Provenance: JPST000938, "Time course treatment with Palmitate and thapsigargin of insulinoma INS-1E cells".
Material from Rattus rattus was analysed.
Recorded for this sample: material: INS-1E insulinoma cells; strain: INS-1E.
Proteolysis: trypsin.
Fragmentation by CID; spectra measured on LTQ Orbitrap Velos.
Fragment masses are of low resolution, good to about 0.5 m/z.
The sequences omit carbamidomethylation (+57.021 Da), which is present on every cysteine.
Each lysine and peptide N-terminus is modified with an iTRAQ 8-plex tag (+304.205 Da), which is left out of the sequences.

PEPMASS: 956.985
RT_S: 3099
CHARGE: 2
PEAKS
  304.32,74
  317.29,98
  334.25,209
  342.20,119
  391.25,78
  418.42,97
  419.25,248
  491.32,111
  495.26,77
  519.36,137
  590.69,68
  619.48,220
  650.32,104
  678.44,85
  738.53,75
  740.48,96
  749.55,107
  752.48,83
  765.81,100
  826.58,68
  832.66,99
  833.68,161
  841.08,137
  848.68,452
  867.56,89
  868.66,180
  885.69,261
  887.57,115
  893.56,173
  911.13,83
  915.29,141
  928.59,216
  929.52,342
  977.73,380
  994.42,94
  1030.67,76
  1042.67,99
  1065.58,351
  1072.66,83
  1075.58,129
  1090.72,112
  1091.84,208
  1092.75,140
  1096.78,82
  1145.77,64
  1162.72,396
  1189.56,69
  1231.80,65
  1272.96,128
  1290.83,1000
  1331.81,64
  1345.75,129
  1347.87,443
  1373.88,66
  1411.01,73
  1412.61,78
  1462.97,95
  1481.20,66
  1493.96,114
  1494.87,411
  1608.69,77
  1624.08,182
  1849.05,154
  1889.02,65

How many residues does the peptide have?
15 residues long.

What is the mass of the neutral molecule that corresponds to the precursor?
1911.955 Da, where the mass equals 2 times (m/z − 1.00728).

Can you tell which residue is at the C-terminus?
Aspartate (D).

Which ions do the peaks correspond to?
419.25	y4
1065.58	y10
418.42	b1
678.44	b3
749.55	b4
848.68	b5
977.73	b6
1091.84	b7
1162.72	b8
1290.83	b9
1347.87	b10
1494.87	b11
1624.08	b12
1145.77	b8-NH3
1092.75	b7 M+1

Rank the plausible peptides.
1) LLM(ox)AVENAQGFEGVD | secure

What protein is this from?
HECT-type E3 ubiquitin transferase (Nedd4l, A0A0G2JUY1, Rattus norvegicus), residues 1207 to 1221.

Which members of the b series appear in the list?
b1, b3, b4, b5, b6, b7, b8, b9, b10, b11 and b12.

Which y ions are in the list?
y4 and y10.

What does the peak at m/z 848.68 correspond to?
Peak m/z 848.68 -> b5: the first 5 residues (LLMAV), charge 1+.